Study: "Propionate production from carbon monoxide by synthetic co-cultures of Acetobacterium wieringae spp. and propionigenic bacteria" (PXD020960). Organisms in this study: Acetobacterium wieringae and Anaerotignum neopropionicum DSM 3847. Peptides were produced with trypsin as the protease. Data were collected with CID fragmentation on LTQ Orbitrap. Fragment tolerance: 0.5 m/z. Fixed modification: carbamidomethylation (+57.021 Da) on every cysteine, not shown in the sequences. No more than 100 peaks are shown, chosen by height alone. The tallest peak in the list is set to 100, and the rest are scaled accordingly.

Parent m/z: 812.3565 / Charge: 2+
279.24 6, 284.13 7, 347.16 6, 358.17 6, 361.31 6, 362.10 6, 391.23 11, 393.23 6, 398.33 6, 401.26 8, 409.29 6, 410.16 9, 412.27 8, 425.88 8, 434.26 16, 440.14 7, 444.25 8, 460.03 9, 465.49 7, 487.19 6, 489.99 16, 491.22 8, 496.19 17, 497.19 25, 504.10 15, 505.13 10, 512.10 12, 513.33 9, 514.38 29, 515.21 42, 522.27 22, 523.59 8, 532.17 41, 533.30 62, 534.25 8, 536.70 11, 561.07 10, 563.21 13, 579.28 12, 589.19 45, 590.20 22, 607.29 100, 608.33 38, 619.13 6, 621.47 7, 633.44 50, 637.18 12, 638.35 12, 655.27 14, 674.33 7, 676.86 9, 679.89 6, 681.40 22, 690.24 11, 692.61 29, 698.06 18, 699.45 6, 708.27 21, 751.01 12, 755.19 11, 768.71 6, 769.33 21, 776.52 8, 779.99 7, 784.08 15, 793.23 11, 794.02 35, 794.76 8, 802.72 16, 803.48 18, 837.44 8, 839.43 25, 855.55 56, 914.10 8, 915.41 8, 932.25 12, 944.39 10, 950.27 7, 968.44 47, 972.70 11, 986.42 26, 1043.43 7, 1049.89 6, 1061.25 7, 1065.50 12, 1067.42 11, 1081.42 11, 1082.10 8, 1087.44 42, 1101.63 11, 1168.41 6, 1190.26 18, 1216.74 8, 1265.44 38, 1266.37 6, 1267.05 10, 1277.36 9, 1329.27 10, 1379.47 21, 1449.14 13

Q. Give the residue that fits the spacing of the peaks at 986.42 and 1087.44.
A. Peak-to-peak difference 101.02; matches threonine (T), residue mass 101.05.

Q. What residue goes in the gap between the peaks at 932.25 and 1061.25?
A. The observed gap, 129.00, agrees with the residue mass of glutamate (E), 129.04.

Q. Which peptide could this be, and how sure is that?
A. MLYETMYEESATR
Match confidence: 0.99

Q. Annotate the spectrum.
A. 347.16: y3 +ATR, 434.26: y4 +S, 563.21: y5 +E, 855.55: y7 +YE, 986.42: y8 +M, 1087.44: y9 +T, 1216.74: y10 +E, 1379.47: y11 +Y, 638.35: b5, 769.33: b6 +M, 932.25: b7 +Y, 1061.25: b8 +E, 1277.36: b10 +ES, 674.33: y6-18, 837.44: y7-18, 1043.43: b8-18, 803.48: parent-18^2+